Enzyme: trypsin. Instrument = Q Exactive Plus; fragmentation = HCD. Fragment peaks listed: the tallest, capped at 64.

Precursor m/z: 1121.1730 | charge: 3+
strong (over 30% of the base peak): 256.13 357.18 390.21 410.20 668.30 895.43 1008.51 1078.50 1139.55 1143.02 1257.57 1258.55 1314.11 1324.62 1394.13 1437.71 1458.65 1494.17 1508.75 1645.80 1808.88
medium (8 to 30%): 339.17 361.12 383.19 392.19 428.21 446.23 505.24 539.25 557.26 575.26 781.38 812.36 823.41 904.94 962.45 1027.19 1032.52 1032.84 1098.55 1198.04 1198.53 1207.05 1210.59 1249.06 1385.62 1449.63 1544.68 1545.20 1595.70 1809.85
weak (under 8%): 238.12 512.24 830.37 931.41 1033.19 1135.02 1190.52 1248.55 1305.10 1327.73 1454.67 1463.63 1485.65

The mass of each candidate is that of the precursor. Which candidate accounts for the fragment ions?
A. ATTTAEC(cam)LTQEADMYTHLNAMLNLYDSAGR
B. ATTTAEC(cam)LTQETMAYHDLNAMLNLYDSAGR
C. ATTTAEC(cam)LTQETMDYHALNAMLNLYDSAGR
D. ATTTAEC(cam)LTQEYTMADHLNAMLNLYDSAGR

Choice C, ATTTAEC(cam)LTQETMDYHALNAMLNLYDSAGR.

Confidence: firm
Fragment assignments:
* 256.13 = b3-H2O
* 357.18 = b4-H2O
* 361.12 = int. AEC(cam)
* 390.21 = y4
* 428.21 = b5-H2O
* 446.23 = b5
* 505.24 = y5
* 557.26 = b6-H2O
* 575.26 = b6
* 668.30 = y6
* 781.38 = y7
* 823.41 = y15++
* 830.37 = b8-H2O
* 895.43 = y8
* 904.94 = y16++
* 931.41 = b9-H2O
* 962.45 = y17++
* 1008.51 = y9
* 1078.50 = y19++
* 1139.55 = y10
* 1143.02 = y20++
* 1198.04 = y21-H2O++
* 1198.53 = y21-NH3++
* 1207.05 = y21++
* 1210.59 = y11
* 1248.55 = y22-H2O++
* 1249.06 = y22-NH3++
* 1257.57 = y22++
* 1305.10 = y23-H2O++
* 1314.11 = y23++
* 1324.62 = y12
* 1385.62 = y24-NH3++
* 1394.13 = y24++
* 1437.71 = y13
* 1449.63 = y25-H2O++
* 1458.65 = y25++
* 1485.65 = y26-NH3++
* 1494.17 = y26++
* 1508.75 = y14
* 1544.68 = y27++
* 1645.80 = y15
* 1808.88 = y16